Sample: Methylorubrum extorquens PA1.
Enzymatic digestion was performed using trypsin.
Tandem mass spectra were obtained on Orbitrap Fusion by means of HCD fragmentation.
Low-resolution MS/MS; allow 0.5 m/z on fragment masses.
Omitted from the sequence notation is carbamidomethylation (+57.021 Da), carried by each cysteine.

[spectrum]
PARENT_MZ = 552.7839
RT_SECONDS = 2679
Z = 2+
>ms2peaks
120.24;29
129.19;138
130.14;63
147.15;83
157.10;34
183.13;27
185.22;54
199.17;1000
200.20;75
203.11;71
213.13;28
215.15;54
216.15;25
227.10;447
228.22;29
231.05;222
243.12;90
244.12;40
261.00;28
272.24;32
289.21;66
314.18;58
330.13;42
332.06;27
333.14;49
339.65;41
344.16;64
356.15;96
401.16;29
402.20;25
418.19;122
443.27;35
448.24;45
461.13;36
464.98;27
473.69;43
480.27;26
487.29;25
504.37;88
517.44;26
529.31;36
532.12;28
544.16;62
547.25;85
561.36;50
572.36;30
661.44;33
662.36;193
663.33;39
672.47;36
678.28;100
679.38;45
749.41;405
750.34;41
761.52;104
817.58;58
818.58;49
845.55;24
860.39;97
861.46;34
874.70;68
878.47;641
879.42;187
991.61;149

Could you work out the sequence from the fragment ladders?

Precursor record: m/z 552.7839 | charge 2+ | neutral mass 1103.553 Da.

y ions read from the C-terminal end; the starting point is water plus a proton (19.018):
y1 147.15: +128.13 = K/Q
y3 289.21: +142.06 = possibly A + A
y4 418.19: +128.98 = E
y5 547.25: +129.06 = E
y6 678.28: +131.03 = M
y7 749.41: +71.13 = A
y8 878.47: +129.06 = E
y9 991.61: +113.14 = L/I
Last y ion to MH+: 112.95 = L/I

b series, N-terminal residue first, counted from a proton (1.007):
b2 227.10: +226.09 = a gap (could be E + P, or L/I + L/I, in either order)
b3 356.15: +129.05 = E

What the steps support is LLEAMEE(142.06 Da)(K/Q); they leave the rest open. Mass does not tell L from I, so L stands for either.

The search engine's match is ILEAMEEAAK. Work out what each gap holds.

- AA: calculated 142.074, observed 142.06
The whole peptide comes to 1103.553 Da, against 1103.553 measured.

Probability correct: 0.99
Labelled peaks:
  199.17 a2
  878.47 y8
  227.10 b2
  749.41 y7
  879.42 y8 isotope
  991.61 y9
  129.19 y1-H2O
  418.19 y4
  678.28 y6
  860.39 y8-H2O
  356.15 b3
  547.25 y5
  147.15 y1
  289.21 y3
  679.38 y6 isotope
  750.34 y7 isotope
  529.31 y5-H2O
  272.24 y3-NH3
  401.16 y4-NH3